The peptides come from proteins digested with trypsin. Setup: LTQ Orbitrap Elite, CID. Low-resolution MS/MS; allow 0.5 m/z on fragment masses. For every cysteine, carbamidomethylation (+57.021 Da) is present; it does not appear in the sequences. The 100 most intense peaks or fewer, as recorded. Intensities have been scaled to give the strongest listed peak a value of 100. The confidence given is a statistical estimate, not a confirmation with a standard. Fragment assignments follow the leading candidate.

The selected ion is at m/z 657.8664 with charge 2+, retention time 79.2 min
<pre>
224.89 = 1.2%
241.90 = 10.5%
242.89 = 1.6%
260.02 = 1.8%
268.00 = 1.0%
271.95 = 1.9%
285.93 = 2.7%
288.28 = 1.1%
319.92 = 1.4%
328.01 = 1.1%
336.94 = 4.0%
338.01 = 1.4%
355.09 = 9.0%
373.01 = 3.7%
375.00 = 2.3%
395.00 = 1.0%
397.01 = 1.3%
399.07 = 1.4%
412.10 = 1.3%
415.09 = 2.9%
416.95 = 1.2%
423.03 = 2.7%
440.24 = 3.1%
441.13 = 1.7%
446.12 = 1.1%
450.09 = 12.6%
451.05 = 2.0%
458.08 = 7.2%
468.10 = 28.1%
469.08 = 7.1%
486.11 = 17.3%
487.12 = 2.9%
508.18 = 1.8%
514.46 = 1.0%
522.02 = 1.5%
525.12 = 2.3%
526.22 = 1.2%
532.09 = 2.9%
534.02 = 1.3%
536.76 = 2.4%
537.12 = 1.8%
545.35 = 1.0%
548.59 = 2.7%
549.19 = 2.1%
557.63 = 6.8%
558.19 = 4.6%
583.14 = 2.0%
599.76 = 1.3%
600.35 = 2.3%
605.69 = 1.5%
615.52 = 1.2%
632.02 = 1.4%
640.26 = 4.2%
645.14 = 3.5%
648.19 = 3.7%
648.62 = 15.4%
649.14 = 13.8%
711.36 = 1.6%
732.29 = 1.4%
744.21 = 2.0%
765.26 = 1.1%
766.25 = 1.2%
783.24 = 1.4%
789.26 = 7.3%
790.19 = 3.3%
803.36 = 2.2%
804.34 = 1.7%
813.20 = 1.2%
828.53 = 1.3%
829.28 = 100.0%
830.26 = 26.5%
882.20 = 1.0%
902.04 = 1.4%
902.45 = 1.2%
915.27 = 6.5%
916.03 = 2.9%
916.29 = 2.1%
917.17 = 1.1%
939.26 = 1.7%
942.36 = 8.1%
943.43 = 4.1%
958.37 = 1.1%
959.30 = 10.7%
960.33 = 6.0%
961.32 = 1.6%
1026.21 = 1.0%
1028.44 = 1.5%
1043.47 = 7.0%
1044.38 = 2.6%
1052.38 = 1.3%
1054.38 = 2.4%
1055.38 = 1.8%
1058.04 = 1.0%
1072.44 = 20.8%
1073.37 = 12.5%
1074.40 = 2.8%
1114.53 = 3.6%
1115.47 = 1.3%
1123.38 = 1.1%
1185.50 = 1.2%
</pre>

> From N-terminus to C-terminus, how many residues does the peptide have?
It contains 12 residues.

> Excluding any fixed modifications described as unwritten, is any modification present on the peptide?
No reportable modification.

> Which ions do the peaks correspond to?
b4-H2O 355.09
b4 373.01
y7++ 415.09
a5 458.08
b5-H2O 468.10
b5 486.11
b5 M+1 487.12
y4 532.09
y10++ 557.63
b6 583.14
y5 645.14
precursor-H2O++ 648.62
y7 829.28
y7 M+1 830.26
y8 942.36
y8 M+1 943.43
y9 1043.47
y9 M+1 1044.38
y10 1114.53
y10 M+1 1115.47

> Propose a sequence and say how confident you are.
SLATLPSLDELR
Match confidence: near certain, 99%